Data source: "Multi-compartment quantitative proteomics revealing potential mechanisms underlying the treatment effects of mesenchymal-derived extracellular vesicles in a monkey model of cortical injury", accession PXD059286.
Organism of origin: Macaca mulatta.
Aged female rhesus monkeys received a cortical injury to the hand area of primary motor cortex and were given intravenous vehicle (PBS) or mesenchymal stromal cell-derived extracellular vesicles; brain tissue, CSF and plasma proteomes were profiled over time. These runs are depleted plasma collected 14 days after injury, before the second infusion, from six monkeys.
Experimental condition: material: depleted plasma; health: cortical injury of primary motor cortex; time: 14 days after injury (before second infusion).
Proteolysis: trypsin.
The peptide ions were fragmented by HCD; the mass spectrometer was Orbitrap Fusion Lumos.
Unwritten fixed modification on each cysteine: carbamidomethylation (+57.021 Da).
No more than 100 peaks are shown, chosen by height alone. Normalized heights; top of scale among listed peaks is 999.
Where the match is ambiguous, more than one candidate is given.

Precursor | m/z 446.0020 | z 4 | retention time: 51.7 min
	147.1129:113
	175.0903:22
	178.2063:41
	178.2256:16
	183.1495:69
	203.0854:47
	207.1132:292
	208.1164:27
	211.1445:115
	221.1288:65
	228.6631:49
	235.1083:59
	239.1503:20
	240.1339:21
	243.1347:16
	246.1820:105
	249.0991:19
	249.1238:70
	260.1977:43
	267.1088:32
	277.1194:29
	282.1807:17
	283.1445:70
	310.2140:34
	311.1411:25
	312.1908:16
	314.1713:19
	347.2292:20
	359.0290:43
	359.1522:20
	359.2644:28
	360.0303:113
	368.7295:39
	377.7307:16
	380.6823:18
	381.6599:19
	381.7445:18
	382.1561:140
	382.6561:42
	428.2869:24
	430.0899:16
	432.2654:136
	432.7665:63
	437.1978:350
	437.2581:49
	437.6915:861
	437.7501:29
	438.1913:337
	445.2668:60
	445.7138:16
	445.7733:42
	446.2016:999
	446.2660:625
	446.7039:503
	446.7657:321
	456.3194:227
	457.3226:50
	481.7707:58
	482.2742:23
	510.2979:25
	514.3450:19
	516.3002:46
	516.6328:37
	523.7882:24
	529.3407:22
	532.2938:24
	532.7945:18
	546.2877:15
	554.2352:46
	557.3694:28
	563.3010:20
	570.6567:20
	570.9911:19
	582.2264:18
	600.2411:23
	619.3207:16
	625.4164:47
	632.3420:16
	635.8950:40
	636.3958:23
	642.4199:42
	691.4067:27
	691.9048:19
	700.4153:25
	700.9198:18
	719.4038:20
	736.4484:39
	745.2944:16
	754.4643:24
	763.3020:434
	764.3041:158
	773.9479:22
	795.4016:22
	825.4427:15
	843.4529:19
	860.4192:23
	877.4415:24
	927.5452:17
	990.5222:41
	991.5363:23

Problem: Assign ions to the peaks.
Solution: 207.11 a(2), 456.32 y(4), 147.11 y(1), 246.18 y(2), 235.11 b(2), 457.32 y(4) 13C, 228.66 y(4)^2, 516.30 y(13)^3, 635.90 y(11)^2, 516.63 y(13)^3 13C, 310.21 int PLV, 359.26 y(3), 557.37 y(5), 208.12 a(2) 13C, 691.41 y(12)-H2O^2, 700.42 y(12)^2, 636.40 y(11)^2 13C, 773.95 y(13)^2, 570.66 y(14)^3, 570.99 y(14)^3 13C, 691.90 y(12)-H2O^2 13C, 700.92 y(12)^2 13C, 927.55 y(8), 312.19 int LTP

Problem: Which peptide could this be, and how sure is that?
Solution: AYFEKSKEQLTPLVK (0.99)

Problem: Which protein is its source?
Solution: Apolipoprotein A-II (APOA2, P02653), residues 40 to 54; the same sequence is also encoded elsewhere (other genes: 1).

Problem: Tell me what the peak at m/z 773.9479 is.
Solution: The ion at m/z 773.9479 is y(13)^2, corresponding to the last 13 residues (FEKSKEQLTPLVK), charge 2+.

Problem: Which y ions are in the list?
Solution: y1, y2, y3, y4, y5, y8, y11, y12, y13 and y14.

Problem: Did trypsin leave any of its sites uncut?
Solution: n = 2; after K5 and K7.